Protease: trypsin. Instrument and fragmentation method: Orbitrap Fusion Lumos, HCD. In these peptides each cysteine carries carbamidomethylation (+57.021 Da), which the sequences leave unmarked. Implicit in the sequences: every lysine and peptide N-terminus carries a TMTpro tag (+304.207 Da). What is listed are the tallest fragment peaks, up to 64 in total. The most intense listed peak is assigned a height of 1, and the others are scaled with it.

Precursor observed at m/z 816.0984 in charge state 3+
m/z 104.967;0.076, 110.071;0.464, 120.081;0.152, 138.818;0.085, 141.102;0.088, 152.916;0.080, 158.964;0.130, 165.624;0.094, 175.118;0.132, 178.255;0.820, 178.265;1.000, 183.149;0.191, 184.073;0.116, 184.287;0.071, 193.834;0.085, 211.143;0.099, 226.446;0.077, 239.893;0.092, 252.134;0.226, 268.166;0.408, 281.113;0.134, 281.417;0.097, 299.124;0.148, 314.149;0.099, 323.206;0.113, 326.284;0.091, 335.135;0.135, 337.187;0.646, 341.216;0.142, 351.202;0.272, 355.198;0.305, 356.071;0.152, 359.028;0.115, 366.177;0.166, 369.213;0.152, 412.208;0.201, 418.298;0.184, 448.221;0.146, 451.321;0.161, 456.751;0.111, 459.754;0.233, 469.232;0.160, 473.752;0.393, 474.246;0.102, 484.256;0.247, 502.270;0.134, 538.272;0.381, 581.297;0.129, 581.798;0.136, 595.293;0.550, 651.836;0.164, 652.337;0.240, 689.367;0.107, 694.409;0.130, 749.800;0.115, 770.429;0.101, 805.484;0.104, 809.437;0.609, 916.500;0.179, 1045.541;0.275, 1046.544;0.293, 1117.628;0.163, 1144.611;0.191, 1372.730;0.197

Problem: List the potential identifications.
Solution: IFEDHENLVENLLNWTR - 99%

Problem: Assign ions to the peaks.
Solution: 175.118: y1, 689.367: y5, 916.500: y7, 1045.541: y8, 1144.611: y9, 418.298: b1, 694.409: b3, 809.437: b4, 473.752: b5^2+, 538.272: b6^2+, 595.293: b7^2+, 651.836: b8^2+, 341.216: int(NLL), 110.071: Imm-H, 120.081: Imm-F, 652.337: b8^2+ iso1, 1046.544: y8 iso1

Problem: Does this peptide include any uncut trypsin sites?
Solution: There are none.

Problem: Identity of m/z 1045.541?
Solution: Identity of m/z 1045.541: y8 - the last 8 residues (ENLLNWTR), charge 1+.

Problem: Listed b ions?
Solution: b1, b3, b4, b5, b6, b7 and b8.